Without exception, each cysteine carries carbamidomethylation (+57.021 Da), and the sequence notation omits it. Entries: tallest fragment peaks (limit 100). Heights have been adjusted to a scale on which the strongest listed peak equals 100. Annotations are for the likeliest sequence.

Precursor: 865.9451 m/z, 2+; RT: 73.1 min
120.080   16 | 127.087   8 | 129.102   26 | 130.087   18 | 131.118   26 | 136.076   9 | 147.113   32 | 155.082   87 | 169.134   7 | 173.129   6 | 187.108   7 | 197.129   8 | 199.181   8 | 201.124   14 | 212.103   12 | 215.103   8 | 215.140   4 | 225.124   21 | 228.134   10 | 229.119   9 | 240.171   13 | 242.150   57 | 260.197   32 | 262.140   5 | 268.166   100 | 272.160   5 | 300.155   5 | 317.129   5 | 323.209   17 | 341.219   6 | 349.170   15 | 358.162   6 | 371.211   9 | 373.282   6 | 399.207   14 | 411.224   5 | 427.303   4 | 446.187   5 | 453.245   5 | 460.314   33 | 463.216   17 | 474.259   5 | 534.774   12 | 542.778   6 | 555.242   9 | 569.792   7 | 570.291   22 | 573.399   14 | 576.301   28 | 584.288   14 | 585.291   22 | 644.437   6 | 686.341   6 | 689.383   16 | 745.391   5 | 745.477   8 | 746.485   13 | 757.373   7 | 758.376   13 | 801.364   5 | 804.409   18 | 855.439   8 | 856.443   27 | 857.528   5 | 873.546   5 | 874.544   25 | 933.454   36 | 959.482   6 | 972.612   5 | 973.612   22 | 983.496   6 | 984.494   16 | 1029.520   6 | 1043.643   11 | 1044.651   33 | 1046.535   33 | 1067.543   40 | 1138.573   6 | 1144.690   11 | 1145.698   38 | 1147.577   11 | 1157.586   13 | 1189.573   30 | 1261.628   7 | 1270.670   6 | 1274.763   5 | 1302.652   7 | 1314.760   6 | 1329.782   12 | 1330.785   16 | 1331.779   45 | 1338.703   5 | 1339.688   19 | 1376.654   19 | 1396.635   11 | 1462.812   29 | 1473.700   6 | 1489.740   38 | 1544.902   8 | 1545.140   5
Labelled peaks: 147.113 = y1, 262.140 = y2, 349.170 = y3, 463.216 = y4, 576.301 = y5, 689.383 = y6, 804.409 = y7, 933.454 = y8, 1046.535 = y9, 1147.577 = y10, 1261.628 = y11, 1376.654 = y12, 1489.740 = y13, 242.150 = b2, 129.102 = y1-H2O, 130.087 = y1-NH3, 446.187 = y4-NH3, 225.124 = b2-NH3, 1138.573 = b10-NH3, 341.219 = int ILN, 358.162 = int IED
Sequence: LQLDNTIEDILNSDK (99%)
PTMs: none; Elemental formula: C73H123N19O29; Monoisotopic mass: 1729.8734 Da; Mass error: +1.3 ppm; Matched intensity: 27%; Backbone bonds with an ion: 13 of 14; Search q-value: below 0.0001; Protein match: Transketolase (FUT82_14175, A0A0B7GWV7); Measured neutral mass: 1729.876 Da; Order not fixed by the main ion series: L1-Q2

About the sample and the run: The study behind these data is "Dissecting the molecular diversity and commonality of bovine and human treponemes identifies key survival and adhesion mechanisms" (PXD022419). Sample conditions: organism: Treponema phagedenis; material: cell pellet. For digestion, trypsin was used. Run on Q Exactive.